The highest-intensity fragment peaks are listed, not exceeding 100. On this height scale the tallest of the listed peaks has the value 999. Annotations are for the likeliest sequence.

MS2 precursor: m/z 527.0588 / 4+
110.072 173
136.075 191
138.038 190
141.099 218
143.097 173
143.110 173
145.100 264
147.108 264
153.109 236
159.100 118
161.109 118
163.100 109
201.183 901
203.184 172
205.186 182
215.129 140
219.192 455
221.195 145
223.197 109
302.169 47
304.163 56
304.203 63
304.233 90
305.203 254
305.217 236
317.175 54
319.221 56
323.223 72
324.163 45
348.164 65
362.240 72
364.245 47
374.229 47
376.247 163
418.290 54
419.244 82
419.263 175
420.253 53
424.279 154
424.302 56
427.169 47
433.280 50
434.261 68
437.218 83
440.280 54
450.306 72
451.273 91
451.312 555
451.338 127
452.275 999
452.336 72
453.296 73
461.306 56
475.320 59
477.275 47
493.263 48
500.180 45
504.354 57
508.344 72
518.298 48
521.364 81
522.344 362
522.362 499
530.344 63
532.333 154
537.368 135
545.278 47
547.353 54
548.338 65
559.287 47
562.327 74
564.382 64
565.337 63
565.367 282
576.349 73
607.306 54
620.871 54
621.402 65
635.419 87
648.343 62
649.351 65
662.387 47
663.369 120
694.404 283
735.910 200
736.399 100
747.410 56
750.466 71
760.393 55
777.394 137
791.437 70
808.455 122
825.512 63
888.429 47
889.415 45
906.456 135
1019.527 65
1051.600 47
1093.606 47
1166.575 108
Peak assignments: 451.312 -> y1 +K[+304.2054], 522.362 -> y2 +A, 635.419 -> y3 +I, 750.466 -> y4 +D, 433.280 -> y6^3+ +K[+304.2054]D, 452.275 -> b1 +[+304.2054]-F, 565.367 -> b2 +L, 694.404 -> b3 +E, 808.455 -> b4 +N, 620.871 -> b5^2+ +K[+304.2054], 735.910 -> b7^2+ +DD, 547.353 -> b2-18, 791.437 -> b4-17, 424.279 -> a1, 537.368 -> a2, 662.387 -> internal NK[+304.2054]D, 663.369 -> internal K[+304.2054]DD, 777.394 -> internal NK[+304.2054]DD, 305.217 -> whole tag, 736.399 -> b7^2+ iso1
Best match: [+304.2054]-FLENK[+304.2054]DDIAK[+304.2054]
ID confidence: confident
Mods: an iTRAQ 8-plex tag on the N-terminus, an iTRAQ 8-plex tag on K5 and an iTRAQ 8-plex tag on K10
Formula: C74[13C]21H157N22[15N]3O27
Theoretical neutral mass: 2104.2296 Da
Precursor error: -11.2 ppm
Explained intensity: 32%
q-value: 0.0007

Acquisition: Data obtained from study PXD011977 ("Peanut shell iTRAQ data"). Sample from Arachis hypogaea. Conditions of this sample: run type: fraction series; material: shell; extract: high-pH reversed-phase peptide fraction; itraq channels: mixed treatment conditions. Proteins were proteolysed with trypsin. The data come from TripleTOF 5600.